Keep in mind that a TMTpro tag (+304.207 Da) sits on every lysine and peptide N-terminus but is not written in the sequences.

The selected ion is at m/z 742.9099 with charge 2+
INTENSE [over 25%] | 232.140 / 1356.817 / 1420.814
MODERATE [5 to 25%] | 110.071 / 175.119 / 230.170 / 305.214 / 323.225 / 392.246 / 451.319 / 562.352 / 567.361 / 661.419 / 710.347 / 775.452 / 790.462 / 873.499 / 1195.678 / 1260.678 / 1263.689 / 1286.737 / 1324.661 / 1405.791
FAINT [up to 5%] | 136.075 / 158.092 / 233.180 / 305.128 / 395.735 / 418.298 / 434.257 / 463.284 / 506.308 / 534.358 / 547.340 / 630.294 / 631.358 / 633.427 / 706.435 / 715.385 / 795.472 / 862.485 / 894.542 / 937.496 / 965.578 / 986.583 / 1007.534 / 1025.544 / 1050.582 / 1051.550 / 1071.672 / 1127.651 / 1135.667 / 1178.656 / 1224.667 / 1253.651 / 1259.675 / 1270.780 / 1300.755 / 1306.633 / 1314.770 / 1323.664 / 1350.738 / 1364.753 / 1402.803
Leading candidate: SAVVEM[Oxidation]LIM[Oxidation]R
Match probability: 90%
Modifications: oxidation on M6 and oxidation on M9
Calculated monoisotopic mass: 1483.8063 Da
Error: -0.7 ppm
Intensity explained: 19%
Bonds covered: 8 of 9
Taxon: Mus musculus
Observed mass: 1483.805 Da
Residues the ladder does not order: I8-M9
What each peak is: y1 = 175.119, b3 = 562.352, b5 = 790.462, b4 = 661.419, b1 = 392.246, whole tag = 305.214, b6-CH4SO = 873.499, b2 = 463.284, b7-CH4SO = 986.583, b6 = 937.496, b7 = 1050.582, a4 = 633.427, y1-NH3 = 158.092, a3 = 534.358, y5-CH4SO = 631.358, y2-NH3 = 305.128

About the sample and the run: The sample analysed here came from Mus musculus. Conditions of this sample: strain: C57BL/6J; genotype: wild type; mixed in run: ages 6, 15, 24 and 30 months. The digestion used trypsin. Spectra were acquired on Orbitrap Fusion Lumos.